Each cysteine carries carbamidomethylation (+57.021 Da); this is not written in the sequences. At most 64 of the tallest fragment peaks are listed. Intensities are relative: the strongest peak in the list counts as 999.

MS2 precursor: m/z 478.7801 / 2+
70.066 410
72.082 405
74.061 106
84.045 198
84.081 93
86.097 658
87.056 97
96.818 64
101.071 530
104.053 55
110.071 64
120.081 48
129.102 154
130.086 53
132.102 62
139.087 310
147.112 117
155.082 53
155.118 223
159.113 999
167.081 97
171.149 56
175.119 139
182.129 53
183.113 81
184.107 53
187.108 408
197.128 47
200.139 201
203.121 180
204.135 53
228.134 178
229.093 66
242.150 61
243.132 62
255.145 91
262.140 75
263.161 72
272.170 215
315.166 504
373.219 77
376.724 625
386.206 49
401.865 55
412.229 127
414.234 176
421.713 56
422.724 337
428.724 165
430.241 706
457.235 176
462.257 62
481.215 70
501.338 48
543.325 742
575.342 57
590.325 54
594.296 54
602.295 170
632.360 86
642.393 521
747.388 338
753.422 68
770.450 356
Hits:
1. SVQVLGTPR | very strong
PTMs: none
Monoisotopic mass: 955.5451 Da
Share of listed intensity explained: 68%
Measured neutral mass: 955.546 Da
Ions assigned:
| m/z | ion |
|---|---|
| 175.119 | y1 +R |
| 272.170 | y2 +P |
| 373.219 | y3 +T |
| 430.241 | y4 +G |
| 543.325 | y5 +L |
| 642.393 | y6 +V |
| 770.450 | y7 +Q |
| 187.108 | b2 +SV |
| 315.166 | b3 +Q |
| 414.234 | b4 +V |
| 255.145 | y2-NH3 |
| 412.229 | y4-H2O |
| 263.161 | y5-H2O(2+) |
| 753.422 | y7-NH3 |
| 376.724 | y7-H2O(2+) |
| 159.113 | a2 |
| 200.139 | int. VQ-CO |
| 228.134 | int. VQ |
| 70.066 | imm P |
| 72.082 | imm V |
| 74.061 | imm T |
| 84.045 | imm Q-NH3 |
| 86.097 | imm L/I |
| 101.071 | imm Q |

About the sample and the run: Sample conditions: organism: Synechococcus; treatment: uninfected. The digesting enzyme was trypsin. Fragment spectra were generated by HCD and measured on Q Exactive.